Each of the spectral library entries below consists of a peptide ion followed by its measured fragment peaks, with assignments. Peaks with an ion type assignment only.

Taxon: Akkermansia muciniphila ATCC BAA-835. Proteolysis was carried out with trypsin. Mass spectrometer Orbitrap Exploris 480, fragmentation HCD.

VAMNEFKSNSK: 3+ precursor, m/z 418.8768
104.053 18 imm(M)
129.102 30 y1-H2O
143.118 12 a2
410.708 100 b7++
477.240 19 y8++
542.759 18 y9++
578.276 23 y10++
710.384 12 y6
953.474 18 y8
P(correct): 99%

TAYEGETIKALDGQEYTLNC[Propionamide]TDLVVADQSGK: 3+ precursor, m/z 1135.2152
129.102 10 y1-H2O
136.076 38 imm(Y)
145.097 10 a2
173.092 11 b2
291.167 21 y3
293.113 12 int YE
336.155 17 b3
402.201 8 y4-NH3
419.225 22 y4
465.198 12 b4
534.252 40 y5
605.289 93 y6
704.357 100 y7
734.299 11 b7-H2O
739.359 8 b14++
752.312 11 b7
803.427 46 y8
803.881 19 b15++
847.382 15 b8-H2O
865.395 10 b8
916.511 21 y9
926.934 18 b17-H2O++
935.939 12 b17++
1031.535 39 y10
1064.525 14 b10
1132.584 50 y11
1177.604 26 b11
1292.629 22 b12
1306.631 40 y12
1420.679 54 y13
1477.720 10 b14
1533.757 15 y14
1606.758 9 b15
P(correct): 90%